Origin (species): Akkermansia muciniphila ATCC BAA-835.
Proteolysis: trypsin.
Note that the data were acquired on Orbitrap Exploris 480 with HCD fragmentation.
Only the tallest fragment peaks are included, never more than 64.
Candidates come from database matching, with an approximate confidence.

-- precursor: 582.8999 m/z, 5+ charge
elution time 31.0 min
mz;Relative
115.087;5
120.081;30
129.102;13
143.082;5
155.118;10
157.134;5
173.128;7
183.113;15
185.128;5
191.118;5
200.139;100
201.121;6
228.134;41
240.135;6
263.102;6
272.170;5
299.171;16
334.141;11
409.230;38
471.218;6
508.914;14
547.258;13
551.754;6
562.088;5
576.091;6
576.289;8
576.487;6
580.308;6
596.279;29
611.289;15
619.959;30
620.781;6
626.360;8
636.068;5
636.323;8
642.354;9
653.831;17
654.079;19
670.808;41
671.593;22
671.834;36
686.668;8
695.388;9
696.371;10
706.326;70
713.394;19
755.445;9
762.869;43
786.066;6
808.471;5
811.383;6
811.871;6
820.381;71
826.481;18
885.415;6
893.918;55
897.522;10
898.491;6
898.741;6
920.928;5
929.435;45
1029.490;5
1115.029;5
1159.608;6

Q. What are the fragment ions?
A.
int. AA-CO	115.087
imm. F	120.081
int. AA	143.082
int. LA-CO	157.134
int. LA	185.128
a2	200.139
b2	228.134
int. FD	263.102
y2	272.170
b3	299.171
int. AFD	334.141
y3	409.230
y12 3+	471.218
y13 3+	508.914
y14 3+	547.258
y9 2+	551.754
y15 3+	596.279
y5	611.289
y16 3+	619.959
y11 2+	670.808
y18 3+	686.668
y12 2+	706.326
y13 2+	762.869
y21 3+	786.066
y14-H2O 2+	811.383
y14-NH3 2+	811.871
y14 2+	820.381
y15 2+	893.918
y16-NH3 2+	920.928
y16 2+	929.435
y18 2+	1029.490

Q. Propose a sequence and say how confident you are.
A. NLAAGQKGLSIAFDLATHRGYDSDHPR (secure)

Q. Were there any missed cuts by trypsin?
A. Missed sites: 2, after K7 and R19.